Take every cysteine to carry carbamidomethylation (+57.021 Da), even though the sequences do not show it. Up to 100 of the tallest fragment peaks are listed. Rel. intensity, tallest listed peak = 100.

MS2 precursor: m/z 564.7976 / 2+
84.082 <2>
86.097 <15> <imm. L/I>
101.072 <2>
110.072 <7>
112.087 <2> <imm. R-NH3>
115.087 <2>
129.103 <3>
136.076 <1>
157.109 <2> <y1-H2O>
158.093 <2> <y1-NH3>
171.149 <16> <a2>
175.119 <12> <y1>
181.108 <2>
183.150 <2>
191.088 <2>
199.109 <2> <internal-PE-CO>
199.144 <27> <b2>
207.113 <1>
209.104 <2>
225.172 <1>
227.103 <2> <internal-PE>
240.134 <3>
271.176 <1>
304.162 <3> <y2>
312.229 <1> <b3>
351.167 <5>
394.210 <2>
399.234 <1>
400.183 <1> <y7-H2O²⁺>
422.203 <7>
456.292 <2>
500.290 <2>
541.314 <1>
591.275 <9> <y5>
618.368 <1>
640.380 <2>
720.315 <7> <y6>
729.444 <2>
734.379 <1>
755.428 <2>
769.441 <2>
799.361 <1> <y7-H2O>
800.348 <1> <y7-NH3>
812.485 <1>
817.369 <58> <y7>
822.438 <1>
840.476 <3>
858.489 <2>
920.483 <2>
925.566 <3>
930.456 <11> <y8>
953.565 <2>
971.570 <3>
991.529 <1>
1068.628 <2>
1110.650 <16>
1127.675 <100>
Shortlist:
1. VVLPEGTEER [0.99]
Chemical formula: C48H81N13O18 | Mass error: -1.4 ppm | Intensity explained: 47% | Protein match: Phosphate acetyltransferase (pta, A0ABY3YY03) | Location: 382-391 | Species: Streptomyces rimosus | Residues the ladder does not order: G6-E8

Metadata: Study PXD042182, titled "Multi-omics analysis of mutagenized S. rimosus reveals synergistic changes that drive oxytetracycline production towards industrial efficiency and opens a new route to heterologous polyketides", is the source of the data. The sample was taken from Streptomyces rimosus subsp. rimosus. The sample: material: cells. Enzyme: trypsin. Measured on Q Exactive HF. Fragment m/z values are singly charged equivalents where a charge could be assigned, and as recorded otherwise.